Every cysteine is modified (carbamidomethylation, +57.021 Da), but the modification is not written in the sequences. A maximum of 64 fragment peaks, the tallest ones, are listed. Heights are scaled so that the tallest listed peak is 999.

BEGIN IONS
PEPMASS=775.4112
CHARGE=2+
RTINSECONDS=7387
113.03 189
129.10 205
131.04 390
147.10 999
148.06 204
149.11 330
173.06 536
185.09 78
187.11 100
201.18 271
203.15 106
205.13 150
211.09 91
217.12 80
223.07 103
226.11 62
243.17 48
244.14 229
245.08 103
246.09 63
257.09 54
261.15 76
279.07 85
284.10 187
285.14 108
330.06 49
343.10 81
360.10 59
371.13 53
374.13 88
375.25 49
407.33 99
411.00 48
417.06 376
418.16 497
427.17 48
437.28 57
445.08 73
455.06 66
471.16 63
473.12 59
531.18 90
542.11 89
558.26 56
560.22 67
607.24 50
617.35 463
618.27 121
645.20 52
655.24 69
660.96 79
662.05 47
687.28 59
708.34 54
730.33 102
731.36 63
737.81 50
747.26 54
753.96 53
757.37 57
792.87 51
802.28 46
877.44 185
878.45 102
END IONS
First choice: SIEDDIFIPLYPK
Conf.: almost certain
Mods: none
Formula: C74H112N14O22
Calculated mass: 1548.8076 Da
Matched intensity: 45%
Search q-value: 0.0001
Protein's organism: Mus musculus
Neutral mass: 1548.808 Da
Stretches of unproven order: S1-I2, P9-L10
Peak assignments:
* 147.10 = y1
* 244.14 = y2
* 407.33 = y3
* 617.35 = y5
* 730.33 = y6
* 877.44 = y7
* 201.18 = b2
* 330.06 = b3
* 445.08 = b4
* 560.22 = b5
* 129.10 = y1-H2O
* 226.11 = y2-H2O
* 427.17 = b4-H2O
* 542.11 = b5-H2O
* 655.24 = b6-H2O
* 802.28 = b7-H2O
* 173.06 = a2
* 618.27 = y5 13C
* 731.36 = y6 13C
* 878.45 = y7 13C

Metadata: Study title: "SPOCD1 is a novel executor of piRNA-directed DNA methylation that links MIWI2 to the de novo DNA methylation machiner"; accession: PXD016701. Sample origin: Mus musculus. Conditions of this sample: material: foetal testis; time: embryonic day 16.5; genotype: Spocd1 HA-tagged (Spocd1HA/+); treatment: benzonase; extract: anti-HA immunoprecipitation. Digestion enzyme: trypsin. Acquisition details: instrument Orbitrap Fusion Lumos, fragmentation HCD. MS2 resolution: low (0.5 m/z tolerance).